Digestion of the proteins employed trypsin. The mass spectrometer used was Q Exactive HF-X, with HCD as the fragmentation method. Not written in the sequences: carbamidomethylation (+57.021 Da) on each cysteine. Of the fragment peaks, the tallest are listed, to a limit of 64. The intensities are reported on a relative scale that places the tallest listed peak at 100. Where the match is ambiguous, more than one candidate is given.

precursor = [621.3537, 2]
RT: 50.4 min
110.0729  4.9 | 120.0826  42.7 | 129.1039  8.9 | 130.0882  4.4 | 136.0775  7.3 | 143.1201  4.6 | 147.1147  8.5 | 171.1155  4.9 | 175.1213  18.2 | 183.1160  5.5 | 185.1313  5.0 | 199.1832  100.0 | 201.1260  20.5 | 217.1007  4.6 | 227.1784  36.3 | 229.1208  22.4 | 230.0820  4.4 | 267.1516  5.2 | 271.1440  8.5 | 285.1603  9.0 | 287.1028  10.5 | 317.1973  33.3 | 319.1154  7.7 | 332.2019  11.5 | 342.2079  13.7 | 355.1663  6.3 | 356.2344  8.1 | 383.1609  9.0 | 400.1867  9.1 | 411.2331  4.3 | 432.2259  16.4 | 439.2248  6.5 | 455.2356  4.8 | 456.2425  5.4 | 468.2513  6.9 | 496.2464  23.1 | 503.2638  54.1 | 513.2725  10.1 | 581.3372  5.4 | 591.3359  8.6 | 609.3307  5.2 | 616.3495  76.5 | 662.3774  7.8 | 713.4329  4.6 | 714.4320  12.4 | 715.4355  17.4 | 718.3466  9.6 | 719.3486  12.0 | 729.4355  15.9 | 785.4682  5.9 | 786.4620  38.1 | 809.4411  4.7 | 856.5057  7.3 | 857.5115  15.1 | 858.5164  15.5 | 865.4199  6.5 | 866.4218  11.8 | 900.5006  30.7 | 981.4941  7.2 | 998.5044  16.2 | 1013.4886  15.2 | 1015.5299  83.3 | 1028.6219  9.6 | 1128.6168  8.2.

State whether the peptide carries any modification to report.
No, there is none to report.

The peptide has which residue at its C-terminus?
That is arginine (R).

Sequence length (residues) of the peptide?
Residues: 12.

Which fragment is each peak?
y1 +R (175.1213), y3 +AA (317.1973), y4 +D (432.2259), y5 +A (503.2638), y6 +L (616.3495), y7 +L (729.4355), y8 +G (786.4620), y9 +N (900.5006), y10 +D (1015.5299), y11 +L (1128.6168), b2 +LL (227.1784), b3 +D (342.2079), b5 +NG (513.2725), y10-NH3 (998.5044), b4-NH3 (439.2248), b5-NH3 (496.2464), b6-NH3 (609.3307), a2 (199.1832), int. GL-CO (143.1201), int. GL (171.1155), int. LA (185.1313), int. LD-CO (201.1260), int. LD (229.1208), int. DN (230.0820), int. NGL (285.1603), int. DNG (287.1028), int. LDNG (400.1867)

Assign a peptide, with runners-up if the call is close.
* LLDNGLLADAAR: near certain

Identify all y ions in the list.
y1, y3, y4, y5, y6, y7, y8, y9, y10 and y11.